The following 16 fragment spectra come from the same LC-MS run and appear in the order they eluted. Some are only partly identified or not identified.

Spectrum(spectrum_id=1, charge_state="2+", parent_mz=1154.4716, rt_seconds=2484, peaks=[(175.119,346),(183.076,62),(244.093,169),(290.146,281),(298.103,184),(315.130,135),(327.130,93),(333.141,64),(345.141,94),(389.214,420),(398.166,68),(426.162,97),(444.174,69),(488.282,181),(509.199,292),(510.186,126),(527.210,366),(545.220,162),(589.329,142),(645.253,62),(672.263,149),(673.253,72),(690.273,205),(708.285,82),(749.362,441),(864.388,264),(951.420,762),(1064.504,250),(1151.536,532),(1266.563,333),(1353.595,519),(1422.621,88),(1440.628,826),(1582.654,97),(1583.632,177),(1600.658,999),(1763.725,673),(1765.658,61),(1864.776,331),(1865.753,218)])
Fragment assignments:
175.119: y1
183.076: b2-H2O
290.146: y2
298.103: b3-NH3
315.130: b3
389.214: y3
426.162: b4-NH3
488.282: y4
527.210: b5-NH3
589.329: y5
690.273: b6-NH3
864.388: y7
951.420: y8
1064.504: y9
1151.536: y10
1266.563: y11
1353.595: y12
1422.621: y13-H2O
1440.628: y13
1583.632: y14-H2O
1865.753: y16
Suggested sequence: EANQTYC[+58.0055]SSDSLSNC[+58.0055]TVVN[+0.9840]R
Confidence: 0.90
Organism: Cricetulus griseus
Measured neutral mass: 2306.929 Da

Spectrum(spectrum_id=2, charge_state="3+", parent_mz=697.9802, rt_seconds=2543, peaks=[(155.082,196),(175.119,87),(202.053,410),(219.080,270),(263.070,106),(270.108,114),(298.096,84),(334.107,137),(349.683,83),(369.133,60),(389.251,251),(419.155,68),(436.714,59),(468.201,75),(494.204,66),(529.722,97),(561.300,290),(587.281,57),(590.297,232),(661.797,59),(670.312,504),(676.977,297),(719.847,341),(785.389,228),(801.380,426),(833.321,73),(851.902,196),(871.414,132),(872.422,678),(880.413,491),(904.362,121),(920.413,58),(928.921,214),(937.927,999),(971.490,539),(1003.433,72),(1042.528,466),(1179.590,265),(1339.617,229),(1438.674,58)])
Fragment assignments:
155.082: b2-CH4SO
175.119: y1
219.080: b2
389.251: y3
587.281: y16^3+
661.797: y12-NH3^2+
670.312: y12^2+
719.847: y13^2+
801.380: y14^2+
851.902: y15^2+
871.414: y16-H2O^2+
880.413: y16^2+
928.921: y17-NH3^2+
1339.617: y12
1438.674: y13
Suggested sequence: AM[+15.9949]NGTYVC[+58.0055]HAVSSHGNITR
Confidence: 0.90
Organism: Cricetulus griseus
Measured neutral mass: 2090.919 Da

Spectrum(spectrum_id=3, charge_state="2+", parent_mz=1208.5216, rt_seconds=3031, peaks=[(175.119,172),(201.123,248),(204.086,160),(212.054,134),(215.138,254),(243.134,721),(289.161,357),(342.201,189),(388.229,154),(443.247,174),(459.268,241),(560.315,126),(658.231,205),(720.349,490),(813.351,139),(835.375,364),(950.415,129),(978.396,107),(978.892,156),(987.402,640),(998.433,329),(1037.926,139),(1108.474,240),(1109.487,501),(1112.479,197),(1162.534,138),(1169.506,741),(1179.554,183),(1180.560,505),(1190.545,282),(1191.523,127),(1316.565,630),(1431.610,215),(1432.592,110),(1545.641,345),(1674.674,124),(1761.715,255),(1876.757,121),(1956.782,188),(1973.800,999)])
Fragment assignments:
175.119: y1
201.123: int VT
215.138: a2
243.134: b2
289.161: y2
342.201: b3
388.229: y3
443.247: b4
459.268: y4
560.315: y5
658.231: int PDSEND
835.375: y7
978.396: y17-H2O^2+
978.892: y17-NH3^2+
987.402: y17^2+
998.433: y8
1037.926: y18^2+
1112.479: y9
1169.506: y10
1316.565: y11
1431.610: y12
1545.641: y13
1674.674: y14
1761.715: y15
1876.757: y16
1956.782: y17-NH3
1973.800: y17
Suggested sequence: LEVTPDSENDFGNYNC[+58.0055]TAVNR
Confidence: 0.90
Measured neutral mass: 2415.029 Da

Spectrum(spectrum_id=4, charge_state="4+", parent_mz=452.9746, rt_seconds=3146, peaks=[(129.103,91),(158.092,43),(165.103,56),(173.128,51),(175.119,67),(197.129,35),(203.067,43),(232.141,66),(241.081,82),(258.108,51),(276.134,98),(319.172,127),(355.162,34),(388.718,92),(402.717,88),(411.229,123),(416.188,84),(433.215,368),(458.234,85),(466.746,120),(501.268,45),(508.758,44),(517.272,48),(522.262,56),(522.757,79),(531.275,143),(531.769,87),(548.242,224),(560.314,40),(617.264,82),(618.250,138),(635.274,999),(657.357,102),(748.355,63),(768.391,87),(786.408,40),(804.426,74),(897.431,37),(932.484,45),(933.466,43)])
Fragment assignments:
129.103: b2^2+
158.092: y1-NH3
175.119: y1
203.067: int SN(+0.98)
232.141: y2
258.108: int QE
276.134: int FQ
319.172: y3
402.717: b7^2+
416.188: y4-NH3
433.215: y4
458.234: b8-NH3^2+
466.746: b8^2+
501.268: b4
522.262: b9-H2O^2+
522.757: b9-NH3^2+
548.242: y5
617.264: y6-H2O
618.250: y6-NH3
635.274: y6
657.357: b6
748.355: y7
786.408: b7-H2O
804.426: b7
932.484: b8
Suggested sequence: KKEN(+0.98)GVFQEISN(+0.98)NSGR
Confidence: 0.95
Modified residues: deamidation on N4 and deamidation on N12
Elemental formula: C75H121N23O29
Calculated mass: 1807.8701 Da
Measured neutral mass: 1807.869 Da

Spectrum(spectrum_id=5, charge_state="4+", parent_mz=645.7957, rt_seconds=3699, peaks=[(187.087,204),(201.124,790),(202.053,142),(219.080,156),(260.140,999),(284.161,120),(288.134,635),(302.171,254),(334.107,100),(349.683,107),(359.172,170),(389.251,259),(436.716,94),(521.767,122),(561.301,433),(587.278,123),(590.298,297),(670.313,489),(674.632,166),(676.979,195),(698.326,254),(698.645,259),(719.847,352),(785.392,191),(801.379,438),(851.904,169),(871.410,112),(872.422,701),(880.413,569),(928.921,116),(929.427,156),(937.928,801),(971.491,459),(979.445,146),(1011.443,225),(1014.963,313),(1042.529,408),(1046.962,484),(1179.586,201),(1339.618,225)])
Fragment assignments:
201.124: b2
219.080: int AM[+15.9949]
260.140: int TW-CO
284.161: b3-H2O
288.134: int TW
302.171: b3
349.683: y6^2+
359.172: int TWA
389.251: y3
436.716: y8^2+
521.767: y10^2+
561.301: y5
590.298: y11^2+
674.632: y18^3+
785.392: y7
872.422: y8
928.921: y17-H2O^2+
929.427: y17-H2O^2+ M+1
937.928: y17^2+
971.491: y9
979.445: y18-CH4SO^2+
1011.443: y18^2+
1014.963: y19-CH4SO^2+
1042.529: y10
1046.962: y19^2+
1179.586: y11
Suggested sequence: TVTWAM[+15.9949]NGTYVC[+58.0055]HAVSSHGN[+0.9840]ITR
Confidence: 0.90
Organism: Cricetulus griseus
Measured neutral mass: 2579.154 Da

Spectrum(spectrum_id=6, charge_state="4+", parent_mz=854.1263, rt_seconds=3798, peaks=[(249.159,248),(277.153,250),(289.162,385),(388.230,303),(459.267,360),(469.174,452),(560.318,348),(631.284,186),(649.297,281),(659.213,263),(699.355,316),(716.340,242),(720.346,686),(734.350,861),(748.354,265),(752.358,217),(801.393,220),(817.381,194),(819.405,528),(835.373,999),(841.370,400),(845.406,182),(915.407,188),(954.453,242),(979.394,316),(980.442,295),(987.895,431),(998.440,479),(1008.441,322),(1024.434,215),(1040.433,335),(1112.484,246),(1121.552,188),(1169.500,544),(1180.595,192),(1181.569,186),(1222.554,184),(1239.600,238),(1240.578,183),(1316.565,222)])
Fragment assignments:
249.159: a2
277.153: b2
289.162: y2
388.230: y3
459.267: y4
560.318: y5
748.354: b7
817.381: b8-H2O
835.373: b8
980.442: b9-H2O
998.440: b9
1112.484: y9
1169.500: y10
1222.554: b11-H2O
1240.578: b11
1316.565: y11
Suggested sequence: IYN[+0.9840]TPSASYLEVTPDSENDFGNYNC[+58.0055]TAVNR
Confidence: 0.55
Alternative assignments: IYNTPSASYLEVTPDSEN[+0.9840]DFGNYNC[+58.0055]TAVNR (0.25); something unlisted (0.20)
Positional isomers that this scan does not fully resolve.
Measured neutral mass: 3412.476 Da

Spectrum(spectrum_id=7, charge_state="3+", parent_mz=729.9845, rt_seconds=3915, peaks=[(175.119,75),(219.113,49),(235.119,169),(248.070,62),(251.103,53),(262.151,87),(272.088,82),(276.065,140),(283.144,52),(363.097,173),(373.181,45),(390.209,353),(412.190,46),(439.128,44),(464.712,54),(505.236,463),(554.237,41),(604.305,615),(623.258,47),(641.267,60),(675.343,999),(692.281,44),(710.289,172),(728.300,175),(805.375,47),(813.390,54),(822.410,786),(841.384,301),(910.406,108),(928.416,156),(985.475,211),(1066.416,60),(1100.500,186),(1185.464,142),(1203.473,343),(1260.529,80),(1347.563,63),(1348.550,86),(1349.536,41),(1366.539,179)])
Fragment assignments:
175.119: y1
219.113: int FA
235.119: b2
262.151: y2
373.181: y3-NH3
390.209: y3
412.190: b8-NH3^2+
505.236: y4
604.305: y5
623.258: b6-NH3
675.343: y6
710.289: b7-NH3
822.410: y7
910.406: b9-NH3
985.475: y8
1100.500: y9
1185.464: b11-H2O
1203.473: b11
1348.550: y11
1366.539: b12
Suggested sequence: HPGNFSSLSC[+58.0055]DYFAVN[+0.9840]QSR
Confidence: 0.90
Measured neutral mass: 2186.932 Da

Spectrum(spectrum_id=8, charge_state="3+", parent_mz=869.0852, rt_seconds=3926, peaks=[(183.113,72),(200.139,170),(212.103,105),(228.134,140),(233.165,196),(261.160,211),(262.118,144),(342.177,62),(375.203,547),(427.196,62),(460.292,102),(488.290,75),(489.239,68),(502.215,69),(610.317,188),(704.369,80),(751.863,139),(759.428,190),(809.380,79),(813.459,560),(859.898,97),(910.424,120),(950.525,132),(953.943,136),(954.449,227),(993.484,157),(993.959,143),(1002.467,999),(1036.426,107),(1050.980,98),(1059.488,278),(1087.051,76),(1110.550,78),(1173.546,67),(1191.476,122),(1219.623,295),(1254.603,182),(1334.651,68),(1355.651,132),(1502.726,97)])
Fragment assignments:
200.139: int NI-CO
212.103: int NP
228.134: int NI
233.165: a2
261.160: b2
262.118: int FN
342.177: int NIN
375.203: b3
460.292: a4
488.290: b4
809.380: y14^2+
813.459: y7
859.898: y15^2+
910.424: y16^2+
950.525: y8
953.943: y17^2+
954.449: y17^2+ M+1
993.959: y18-NH3^2+
1002.467: y18^2+
1050.980: b19-H2O^2+
1059.488: y19^2+
Suggested sequence: IFNINPSTTNFTGSC[+58.0055]HPQTAQLR
Confidence: 0.90
Measured neutral mass: 2604.234 Da

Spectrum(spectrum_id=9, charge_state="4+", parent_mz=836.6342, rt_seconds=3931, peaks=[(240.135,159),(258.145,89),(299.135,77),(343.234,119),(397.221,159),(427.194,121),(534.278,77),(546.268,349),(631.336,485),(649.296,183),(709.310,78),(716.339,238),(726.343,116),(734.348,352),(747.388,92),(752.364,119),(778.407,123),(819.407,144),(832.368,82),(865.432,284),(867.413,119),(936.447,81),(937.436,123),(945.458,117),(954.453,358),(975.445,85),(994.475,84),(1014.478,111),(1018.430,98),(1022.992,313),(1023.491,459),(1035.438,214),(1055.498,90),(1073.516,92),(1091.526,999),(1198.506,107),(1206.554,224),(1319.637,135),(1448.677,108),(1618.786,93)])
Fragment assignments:
240.135: b3-H2O
258.145: b3
299.135: int PNS
397.221: y3
427.194: int PNSQ
534.278: y4
546.268: y9^2+
631.336: y5
778.407: y6
865.432: y7
994.475: y8
1014.478: y18-NH3^2+
1022.992: y18^2+
1023.491: y18^2+ M+1
1035.438: b10
1073.516: y19^2+
1091.526: y9
1198.506: b11
1206.554: y10
1319.637: y11
1448.677: y12
1618.786: y14
Suggested sequence: VTGLSNC[+58.0055]TSNYTPNSQGLELDPESFPHHLQ
Confidence: 0.90
Measured neutral mass: 3342.508 Da

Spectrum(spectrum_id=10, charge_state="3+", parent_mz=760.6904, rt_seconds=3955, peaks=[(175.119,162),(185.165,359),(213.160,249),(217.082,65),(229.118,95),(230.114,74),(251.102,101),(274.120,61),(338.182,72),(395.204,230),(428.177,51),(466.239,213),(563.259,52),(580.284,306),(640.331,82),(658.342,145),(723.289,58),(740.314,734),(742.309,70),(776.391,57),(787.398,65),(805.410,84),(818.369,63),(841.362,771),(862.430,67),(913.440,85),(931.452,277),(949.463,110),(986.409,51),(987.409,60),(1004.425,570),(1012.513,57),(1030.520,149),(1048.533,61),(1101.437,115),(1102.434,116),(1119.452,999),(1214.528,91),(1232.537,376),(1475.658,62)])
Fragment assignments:
175.119: y1
185.165: a2
213.160: b2
217.082: int TD
230.114: int TQ
338.182: y2
395.204: y3
466.239: y4
563.259: y5-NH3
580.284: y5
640.331: b6-H2O
658.342: b6
787.398: b7-H2O
805.410: b7
862.430: b8
931.452: b9-H2O
949.463: b9
1030.520: b10-H2O
1048.533: b10
1101.437: y9-H2O
1102.434: y9-NH3
1119.452: y9
1214.528: y10-H2O
1232.537: y10
1475.658: y13
Suggested sequence: VLTDTQFGSVINYTC[+58.0055]NAGYR
Confidence: 0.90
Organism: Cricetulus griseus
Measured neutral mass: 2279.049 Da

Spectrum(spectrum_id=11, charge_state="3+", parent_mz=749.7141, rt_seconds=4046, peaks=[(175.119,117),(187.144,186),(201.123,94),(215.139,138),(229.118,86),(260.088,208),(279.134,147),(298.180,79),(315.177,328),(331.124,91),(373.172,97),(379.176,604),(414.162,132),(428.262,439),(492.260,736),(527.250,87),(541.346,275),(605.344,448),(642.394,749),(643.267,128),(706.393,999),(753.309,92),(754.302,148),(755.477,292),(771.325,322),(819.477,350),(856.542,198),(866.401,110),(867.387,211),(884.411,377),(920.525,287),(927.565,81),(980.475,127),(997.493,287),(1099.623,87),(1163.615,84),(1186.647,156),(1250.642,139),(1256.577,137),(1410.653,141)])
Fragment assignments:
175.119: y1
187.144: int TL-CO
201.123: a2
215.139: int TL
229.118: b2
260.088: int SGN(+0.98)
315.177: y3-CH4SO
331.124: int SGN(+0.98)A
373.172: int LSGN(+0.98)
379.176: y3
428.262: y4-CH4SO
492.260: y4
541.346: y5-CH4SO
605.344: y5
642.394: y6-CH4SO
643.267: b6
706.393: y6
754.302: b7-NH3
755.477: y7-CH4SO
771.325: b7
819.477: y7
866.401: b8-H2O
867.387: b8-NH3
884.411: b8
920.525: y8
927.565: y9-CH4SO
980.475: b9-NH3
997.493: b9
1163.615: y11
1186.647: y12-CH4SO
1250.642: y12
1256.577: b12
1410.653: b14-H2O
Suggested sequence: LDN(+0.98)GNQQLLSGN(+0.98)ATLTLIGM(+15.99)R
Confidence: 0.80
Alternative assignments: LDNGN(+0.98)QQLLSGN(+0.98)ATLTLIGM(+15.99)R (0.15)
Positional isomers that this scan does not fully resolve.
Measured neutral mass: 2246.120 Da

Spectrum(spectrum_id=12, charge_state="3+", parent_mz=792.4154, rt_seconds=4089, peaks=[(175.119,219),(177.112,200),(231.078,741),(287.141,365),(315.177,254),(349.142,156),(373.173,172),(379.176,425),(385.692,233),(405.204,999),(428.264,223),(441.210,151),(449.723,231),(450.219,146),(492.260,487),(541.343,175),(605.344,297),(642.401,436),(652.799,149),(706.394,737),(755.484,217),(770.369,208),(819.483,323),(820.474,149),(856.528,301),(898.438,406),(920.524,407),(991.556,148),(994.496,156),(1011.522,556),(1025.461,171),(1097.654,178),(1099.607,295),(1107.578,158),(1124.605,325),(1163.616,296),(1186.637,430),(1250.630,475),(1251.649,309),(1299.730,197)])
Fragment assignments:
175.119: y1
315.177: y3-CH4SO
373.173: int LSGN(+0.98)
379.176: y3
385.692: b7^2+
428.264: y4-CH4SO
441.210: b8-NH3^2+
449.723: b8^2+
492.260: y4
541.343: y5-CH4SO
605.344: y5
706.394: y6
819.483: y7
856.528: y8-CH4SO
898.438: b8
920.524: y8
991.556: y9
994.496: b9-NH3
1011.522: b9
1099.607: y11-CH4SO
1107.578: b10-NH3
1124.605: b10
1163.616: y11
1186.637: y12-CH4SO
1250.630: y12
1299.730: y13-CH4SO
Suggested sequence: KLDNGNQQLLSGN(+0.98)ATLTLIGM(+15.99)R as its M+1 isotope
Confidence: 0.90
Modified residues: deamidation on N13 and oxidation on M21
Elemental formula: C99H172N30O35S
Calculated mass: 2373.2322 Da
Measured neutral mass: 2374.224 Da (M+1 peak)

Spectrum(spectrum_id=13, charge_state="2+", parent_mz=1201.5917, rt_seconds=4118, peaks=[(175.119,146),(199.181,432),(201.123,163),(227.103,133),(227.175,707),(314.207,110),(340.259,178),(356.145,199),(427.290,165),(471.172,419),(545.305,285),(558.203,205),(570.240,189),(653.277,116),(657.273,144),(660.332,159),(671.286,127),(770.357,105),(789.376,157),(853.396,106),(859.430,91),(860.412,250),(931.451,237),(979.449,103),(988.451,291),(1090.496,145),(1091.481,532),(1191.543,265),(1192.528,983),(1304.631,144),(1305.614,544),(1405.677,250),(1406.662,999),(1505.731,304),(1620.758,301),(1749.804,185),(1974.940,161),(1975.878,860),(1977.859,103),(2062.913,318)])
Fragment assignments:
175.119: y1
199.181: a2
201.123: int IS
227.103: int PE
227.175: b2
314.207: int IIS
340.259: b3
356.145: int PEE
427.290: b4
471.172: int PEEN[+0.9840]
545.305: y4
570.240: int PEEN[+0.9840]V
671.286: int PEEN[+0.9840]VT
859.430: y7
979.449: y17-H2O^2+
988.451: y17^2+
1091.481: y9
1192.528: y10
1305.614: y11
1406.662: y12
1505.731: y13
1620.758: y14
1749.804: y15
1975.878: y17
2062.913: y18
Suggested sequence: IIISPEEN[+0.9840]VTLTC[+58.0055]AAENQLER
Confidence: 0.90
Organism: Cricetulus griseus
Measured neutral mass: 2401.169 Da

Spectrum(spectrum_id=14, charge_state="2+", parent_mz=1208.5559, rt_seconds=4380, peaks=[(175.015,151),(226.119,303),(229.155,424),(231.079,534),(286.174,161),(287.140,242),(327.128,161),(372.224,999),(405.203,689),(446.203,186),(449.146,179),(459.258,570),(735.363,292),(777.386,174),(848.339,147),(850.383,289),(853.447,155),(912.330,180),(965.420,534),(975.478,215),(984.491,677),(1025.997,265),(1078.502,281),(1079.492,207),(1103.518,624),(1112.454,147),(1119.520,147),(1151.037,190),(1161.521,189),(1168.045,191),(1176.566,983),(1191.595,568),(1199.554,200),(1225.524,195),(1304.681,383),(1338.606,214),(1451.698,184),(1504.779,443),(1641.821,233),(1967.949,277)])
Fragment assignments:
226.119: int PQ
327.128: int PN(+0.98)N
372.224: y3
449.146: b3
459.258: y4
735.363: y6
850.383: y7
912.330: b7
965.420: y8
975.478: y17-H2O^2+
984.491: y17^2+
1078.502: y9
1112.454: b9
1151.037: y19^2+
1191.595: y10
1199.554: parent-H2O^2+
1225.524: b10
1304.681: y11
1338.606: b11
1451.698: b12
1504.779: y13
1641.821: y14
1967.949: y17
Suggested sequence: DWM(+15.99)PN(+0.98)NHSIILIDDFESPQK
Confidence: 0.50
Alternative assignments: DWM(+15.99)PNN(+0.98)HSIILIDDFESPQK (0.45)
Positional isomers that this scan does not fully resolve.
Measured neutral mass: 2415.097 Da

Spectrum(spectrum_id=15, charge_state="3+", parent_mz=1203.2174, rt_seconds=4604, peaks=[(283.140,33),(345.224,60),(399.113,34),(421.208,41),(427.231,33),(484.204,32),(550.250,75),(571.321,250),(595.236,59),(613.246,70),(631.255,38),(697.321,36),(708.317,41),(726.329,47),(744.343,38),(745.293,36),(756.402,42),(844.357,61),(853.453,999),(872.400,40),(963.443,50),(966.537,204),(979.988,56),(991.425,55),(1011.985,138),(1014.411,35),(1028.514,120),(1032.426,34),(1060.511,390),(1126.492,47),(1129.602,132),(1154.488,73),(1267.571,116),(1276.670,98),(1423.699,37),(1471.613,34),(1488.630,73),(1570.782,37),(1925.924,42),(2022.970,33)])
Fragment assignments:
283.140: int PGQ
345.224: y3
399.113: b4-H2O
421.208: int PPPE
427.231: y8^2+
550.250: int PPPEE
571.321: y5
613.246: b6-H2O
631.255: b6
697.321: int PPPEEF
726.329: b7-H2O
744.343: b7
756.402: y7
853.453: y8
872.400: b8
966.537: y9
979.988: y17-CH4SO^2+
1011.985: y17^2+
1028.514: y18-CH4SO^2+
1060.511: y18^2+
1129.602: y10
1276.670: y11
1423.699: y12
1471.613: b14-NH3
1488.630: b14
1570.782: y13
1925.924: y16
2022.970: y17
Suggested sequence: EGDN[+0.9840]ITLQC[+58.0055]LGNGNPPPEEFM[+15.9949]FYLPGQPEGIR
Confidence: 0.85
Alternative assignments: something unlisted (0.15)
Measured neutral mass: 3606.630 Da

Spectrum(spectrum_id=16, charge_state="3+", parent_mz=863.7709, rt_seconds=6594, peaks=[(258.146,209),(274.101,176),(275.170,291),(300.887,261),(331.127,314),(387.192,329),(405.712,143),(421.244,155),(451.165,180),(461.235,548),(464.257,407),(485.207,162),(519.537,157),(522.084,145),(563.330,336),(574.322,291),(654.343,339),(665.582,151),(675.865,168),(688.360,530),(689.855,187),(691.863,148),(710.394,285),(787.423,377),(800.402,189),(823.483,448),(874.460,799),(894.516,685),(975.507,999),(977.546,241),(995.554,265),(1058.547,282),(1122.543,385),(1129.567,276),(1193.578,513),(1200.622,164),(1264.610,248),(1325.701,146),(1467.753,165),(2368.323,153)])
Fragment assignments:
258.146: y2-NH3
274.101: int TGN(+0.98)
275.170: y2
461.235: y4
464.257: b4
563.330: b5
574.322: y5
654.343: b13-H2O^2+
688.360: y6
689.855: b14-H2O^2+
710.394: b6
787.423: y7
823.483: b7
874.460: y8
894.516: b8
975.507: y9
977.546: b9-H2O
995.554: b9
1058.547: y10-CH4SO
1122.543: y10
1193.578: y11
1200.622: y12-CH4SO
1264.610: y12
1467.753: b15
Suggested sequence: VNLHVFLATGN(+0.98)GTAAM(+15.99)TSVNLGEQK
Confidence: 0.90
Modified residues: deamidation on N11 and oxidation on M16
Elemental formula: C111H181N31O38S
Calculated mass: 2588.2905 Da
Measured neutral mass: 2588.291 Da

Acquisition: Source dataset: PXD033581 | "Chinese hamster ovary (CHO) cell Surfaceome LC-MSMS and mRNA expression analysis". Sample from Cricetulus griseus. Sample conditions: strain: CHO cells; material: cells; extract: cell surface capture N-glycopeptides (biotin hydrazide, streptavidin, PNGaseF release). The enzyme used for digestion was trypsin. Analysis was carried out on Q Exactive HF-X.